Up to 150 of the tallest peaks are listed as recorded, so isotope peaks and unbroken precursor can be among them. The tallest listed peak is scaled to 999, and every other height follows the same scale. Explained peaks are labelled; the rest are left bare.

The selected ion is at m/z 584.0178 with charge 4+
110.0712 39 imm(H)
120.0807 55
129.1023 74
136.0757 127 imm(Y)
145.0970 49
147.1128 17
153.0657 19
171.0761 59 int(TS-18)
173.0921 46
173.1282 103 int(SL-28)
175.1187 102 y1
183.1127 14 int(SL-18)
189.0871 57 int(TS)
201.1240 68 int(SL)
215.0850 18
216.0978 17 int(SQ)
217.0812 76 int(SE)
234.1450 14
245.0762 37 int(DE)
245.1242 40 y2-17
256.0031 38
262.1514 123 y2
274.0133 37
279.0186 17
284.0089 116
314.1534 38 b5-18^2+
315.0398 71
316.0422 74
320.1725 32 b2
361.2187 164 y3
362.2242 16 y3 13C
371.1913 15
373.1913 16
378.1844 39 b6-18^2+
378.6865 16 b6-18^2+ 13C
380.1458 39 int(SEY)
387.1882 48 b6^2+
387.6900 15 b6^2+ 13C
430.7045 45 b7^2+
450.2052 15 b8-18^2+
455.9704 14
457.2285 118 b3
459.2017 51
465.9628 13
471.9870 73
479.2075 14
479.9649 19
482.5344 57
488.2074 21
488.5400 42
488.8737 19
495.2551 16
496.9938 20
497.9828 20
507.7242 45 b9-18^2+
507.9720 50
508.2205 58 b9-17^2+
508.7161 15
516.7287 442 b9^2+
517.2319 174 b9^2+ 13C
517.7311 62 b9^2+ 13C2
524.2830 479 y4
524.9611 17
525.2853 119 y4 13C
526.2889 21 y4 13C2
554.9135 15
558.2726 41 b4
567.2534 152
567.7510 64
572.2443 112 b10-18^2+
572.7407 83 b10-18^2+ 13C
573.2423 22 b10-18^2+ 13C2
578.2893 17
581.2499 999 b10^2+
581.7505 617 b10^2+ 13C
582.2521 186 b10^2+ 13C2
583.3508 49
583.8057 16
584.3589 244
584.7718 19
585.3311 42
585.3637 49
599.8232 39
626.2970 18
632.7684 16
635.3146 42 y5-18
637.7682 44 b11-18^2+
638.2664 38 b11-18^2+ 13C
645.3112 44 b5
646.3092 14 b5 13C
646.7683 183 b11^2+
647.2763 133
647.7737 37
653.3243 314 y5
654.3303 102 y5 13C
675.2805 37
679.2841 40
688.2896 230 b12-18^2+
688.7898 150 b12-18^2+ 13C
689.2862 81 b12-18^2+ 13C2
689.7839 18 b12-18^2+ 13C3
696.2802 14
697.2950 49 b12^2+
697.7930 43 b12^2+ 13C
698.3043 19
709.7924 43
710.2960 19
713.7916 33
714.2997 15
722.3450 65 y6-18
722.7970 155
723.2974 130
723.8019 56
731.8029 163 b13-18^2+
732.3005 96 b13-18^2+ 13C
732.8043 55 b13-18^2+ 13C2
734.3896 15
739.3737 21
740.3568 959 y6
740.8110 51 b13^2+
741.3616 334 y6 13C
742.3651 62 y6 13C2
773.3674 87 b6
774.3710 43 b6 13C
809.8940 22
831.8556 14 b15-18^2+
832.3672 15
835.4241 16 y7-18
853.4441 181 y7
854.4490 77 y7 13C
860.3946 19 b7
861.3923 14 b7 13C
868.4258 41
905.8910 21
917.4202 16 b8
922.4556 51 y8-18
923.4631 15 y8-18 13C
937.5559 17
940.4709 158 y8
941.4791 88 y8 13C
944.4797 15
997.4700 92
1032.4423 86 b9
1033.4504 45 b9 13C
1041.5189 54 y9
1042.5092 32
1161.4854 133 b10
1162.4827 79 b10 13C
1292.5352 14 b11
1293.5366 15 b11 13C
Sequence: RYHTSQSGDEMTSLSEYVSR 99%
Mods: none | Formula: C96H149N29O37S | Calculated monoisotopic mass: 2332.0390 Da | Mass error: +1.3 ppm | Backbone bonds with an ion: 18 of 19 | Neutral mass: 2332.042 Da

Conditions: The sample was taken from Homo sapiens. Fragmentation technique: HCD.